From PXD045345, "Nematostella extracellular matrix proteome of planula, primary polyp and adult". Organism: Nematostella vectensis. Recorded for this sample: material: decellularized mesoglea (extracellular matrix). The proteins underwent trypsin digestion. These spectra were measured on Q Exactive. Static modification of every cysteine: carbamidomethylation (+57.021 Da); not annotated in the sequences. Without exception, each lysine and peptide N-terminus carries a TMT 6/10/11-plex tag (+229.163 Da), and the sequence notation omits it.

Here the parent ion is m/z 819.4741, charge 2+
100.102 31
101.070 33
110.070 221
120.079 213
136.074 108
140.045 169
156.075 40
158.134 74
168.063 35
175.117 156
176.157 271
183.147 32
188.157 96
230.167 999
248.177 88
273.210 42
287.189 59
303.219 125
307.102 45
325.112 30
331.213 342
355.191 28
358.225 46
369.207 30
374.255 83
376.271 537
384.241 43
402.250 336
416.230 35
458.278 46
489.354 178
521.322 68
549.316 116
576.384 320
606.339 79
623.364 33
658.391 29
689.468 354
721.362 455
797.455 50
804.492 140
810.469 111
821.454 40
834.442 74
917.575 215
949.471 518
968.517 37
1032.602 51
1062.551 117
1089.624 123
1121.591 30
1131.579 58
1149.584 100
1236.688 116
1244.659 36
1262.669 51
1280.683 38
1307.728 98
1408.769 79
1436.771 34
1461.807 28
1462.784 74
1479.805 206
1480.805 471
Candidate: TAFGDIDISLK
Match confidence: 99%
Close rivals: nothing close
Formula: C69[13C]8H126N14[15N]2O22; Monoisotopic mass: 1636.9442 Da; Error: -6.4 ppm; Intensity explained: 68%; Taxon: Nematostella vectensis; Stretches of unproven order: none
Interpreted peaks:
mz,ion
120.079,immonium F
230.167,tag ion
303.219,a1
331.213,b1
374.255,a2
376.271,y1
384.241,b2-H2O
402.250,b2
489.354,y2
521.322,a3
549.316,b3
576.384,y3
606.339,b4
689.468,y4
721.362,b5
804.492,y5
810.469,precursor-H2O²⁺
834.442,b6
917.575,y6
949.471,b7
1032.602,y7
1062.551,b8
1089.624,y8
1121.591,a9
1131.579,b9-H2O
1149.584,b9
1236.688,y9
1244.659,b10-H2O
1262.669,b10
1307.728,y10